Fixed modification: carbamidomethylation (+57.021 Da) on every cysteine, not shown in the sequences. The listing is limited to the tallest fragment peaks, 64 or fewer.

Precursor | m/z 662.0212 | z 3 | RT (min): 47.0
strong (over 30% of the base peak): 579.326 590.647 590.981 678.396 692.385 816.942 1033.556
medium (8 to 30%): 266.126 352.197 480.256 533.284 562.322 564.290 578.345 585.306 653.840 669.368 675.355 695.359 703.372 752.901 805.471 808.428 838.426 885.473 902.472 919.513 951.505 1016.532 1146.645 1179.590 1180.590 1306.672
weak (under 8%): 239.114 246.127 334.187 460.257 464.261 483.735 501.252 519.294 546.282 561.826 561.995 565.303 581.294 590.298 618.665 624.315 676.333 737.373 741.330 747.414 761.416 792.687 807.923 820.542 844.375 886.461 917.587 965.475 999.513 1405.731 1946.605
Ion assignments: y4 at 578.345; y5 +N at 692.385; y6 +I at 805.471; y7 +N at 919.513; y7^2+ at 460.257; y8 +N at 1033.556; y9 +I at 1146.645; y10 +C at 1306.672; y10^2+ at 653.840; y11 +V at 1405.731; y11^2+ at 703.372; y12^2+ +V at 752.901; y13^2+ +Q at 816.942; y14^2+ +H at 885.473; y14^3+ at 590.647; b3 +LTH at 352.197; b4 +Q at 480.256; b5 +V at 579.326; b6 +V at 678.396; b7 +C at 838.426; b8 +I at 951.505; b9^2+ +N at 533.284; b10 +N at 1179.590; b10^2+ at 590.298; y5-17 at 675.355; y7-17 at 902.472; y8-17 at 1016.532; y9-17^2+ at 565.303; y13-17^2+ at 808.428; b3-18 at 334.187; b10-18^2+ at 581.294; b12-17^2+ at 695.359; int TH at 239.114; int HQ at 266.126; int HQVV at 464.261; int NFQR at 546.282; y14^3+ iso1 at 590.981; b10 iso1 at 1180.590
Call: LTHQVVCINNINFQRK (confidence 99%)
Formula: C86H142N28O24S | Theoretical neutral mass: 1983.0472 Da | Cleavages seen: 11 of 15 | Source protein: Transcription initiation factor TFIID subunit 2 (TAF2, Q6P1X5) | Taxon: Homo sapiens | Observed mass: 1983.042 Da

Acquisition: organism=Homo sapiens. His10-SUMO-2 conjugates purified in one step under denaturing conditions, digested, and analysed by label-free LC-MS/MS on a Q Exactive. Recorded for this sample: strain: U2OS; treatment: hydroxyurea; time: 2 h; extract: His10-SUMO-2 conjugate purification (denaturing). Cleaved with trypsin. MS2 fragmentation method: HCD.